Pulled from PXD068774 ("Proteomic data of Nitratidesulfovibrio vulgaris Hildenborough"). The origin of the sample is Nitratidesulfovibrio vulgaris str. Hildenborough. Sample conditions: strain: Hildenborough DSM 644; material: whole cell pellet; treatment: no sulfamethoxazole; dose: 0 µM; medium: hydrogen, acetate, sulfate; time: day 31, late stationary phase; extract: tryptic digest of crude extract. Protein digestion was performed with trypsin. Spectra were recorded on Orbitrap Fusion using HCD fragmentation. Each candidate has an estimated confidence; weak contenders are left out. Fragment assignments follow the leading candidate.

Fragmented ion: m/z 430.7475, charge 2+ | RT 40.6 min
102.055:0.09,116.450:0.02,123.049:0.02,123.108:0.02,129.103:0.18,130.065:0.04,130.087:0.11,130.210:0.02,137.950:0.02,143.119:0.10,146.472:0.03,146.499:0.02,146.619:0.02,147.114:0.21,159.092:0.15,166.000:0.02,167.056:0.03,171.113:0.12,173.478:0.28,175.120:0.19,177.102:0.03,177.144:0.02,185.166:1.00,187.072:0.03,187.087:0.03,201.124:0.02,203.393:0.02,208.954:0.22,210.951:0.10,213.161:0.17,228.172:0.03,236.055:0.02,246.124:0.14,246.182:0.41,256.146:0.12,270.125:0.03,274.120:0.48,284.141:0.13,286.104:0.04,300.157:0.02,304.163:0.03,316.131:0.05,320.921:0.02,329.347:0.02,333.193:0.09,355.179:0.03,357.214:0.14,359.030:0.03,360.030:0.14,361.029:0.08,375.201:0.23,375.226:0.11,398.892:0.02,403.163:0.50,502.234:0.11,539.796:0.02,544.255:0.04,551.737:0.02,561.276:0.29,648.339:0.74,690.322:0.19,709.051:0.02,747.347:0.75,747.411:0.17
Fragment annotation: 147.114 -> y1 | 246.182 -> y2 | 375.226 -> y3 | 648.339 -> y5 | 747.411 -> y6 | 213.161 -> b2 | 129.103 -> y1-H2O | 130.087 -> y1-NH3 | 228.172 -> y2-H2O | 357.214 -> y3-H2O | 185.166 -> a2 | 403.163 -> int SWE | 502.234 -> int VSWE | 102.055 -> Imm-E | 159.092 -> Imm-W
First choice: LVSWEVK (prob. 98%)
PTMs: none; Formula: C41H65N9O11; Precursor mass error: +0.1 ppm; Explained intensity: 48%; Cleavages seen: 5 of 6; Species: Nitratidesulfovibrio vulgaris; Measured neutral mass: 859.480 Da
Another precursor seems to contribute: LGEWAER, 2+, precursor 430.72. Ions: 171.113 -> b2 | 175.120 -> y1 | 300.157 -> b3 | 304.163 -> y2 | 375.201 -> y3 | 690.322 -> y5 | 747.347 -> y6